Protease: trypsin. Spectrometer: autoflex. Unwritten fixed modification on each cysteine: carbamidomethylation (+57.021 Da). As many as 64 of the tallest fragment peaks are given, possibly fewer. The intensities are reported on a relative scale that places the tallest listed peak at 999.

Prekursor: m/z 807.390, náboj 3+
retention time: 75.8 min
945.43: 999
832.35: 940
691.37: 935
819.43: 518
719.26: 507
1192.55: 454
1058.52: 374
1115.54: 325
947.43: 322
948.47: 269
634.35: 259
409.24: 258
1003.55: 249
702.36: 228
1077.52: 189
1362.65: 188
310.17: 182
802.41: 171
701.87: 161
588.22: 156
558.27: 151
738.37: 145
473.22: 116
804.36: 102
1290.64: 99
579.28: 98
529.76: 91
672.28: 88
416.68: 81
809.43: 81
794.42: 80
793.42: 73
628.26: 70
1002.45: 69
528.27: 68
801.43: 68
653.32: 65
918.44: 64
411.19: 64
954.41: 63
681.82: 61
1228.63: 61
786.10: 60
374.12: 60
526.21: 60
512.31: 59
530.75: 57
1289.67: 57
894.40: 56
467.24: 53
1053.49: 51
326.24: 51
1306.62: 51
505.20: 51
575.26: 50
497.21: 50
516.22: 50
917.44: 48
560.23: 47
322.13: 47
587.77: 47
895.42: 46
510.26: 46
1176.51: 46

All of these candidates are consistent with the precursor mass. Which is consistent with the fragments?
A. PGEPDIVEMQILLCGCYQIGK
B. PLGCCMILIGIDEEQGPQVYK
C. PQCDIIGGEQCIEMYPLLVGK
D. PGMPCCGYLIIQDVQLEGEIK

Candidate B, PLGCCMILIGIDEEQGPQVYK.

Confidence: secure
Interpreted peaks: 310.17 [y2], 374.12 [int(DEE)], 409.24 [y3], 530.75 [y9-NH3++], 560.23 [a5], 587.77 [y10-H2O++], 588.22 [b5], 634.35 [y5], 653.32 [y11++], 681.82 [y12++], 691.37 [y6], 719.26 [b6], 738.37 [y13++], 802.41 [y7-NH3], 804.36 [a7], 819.43 [y7], 832.35 [b7], 917.44 [a8], 945.43 [b8], 948.47 [y8], 1058.52 [b9], 1077.52 [y9], 1115.54 [b10], 1192.55 [y10], 1228.63 [b11], 1362.65 [y12]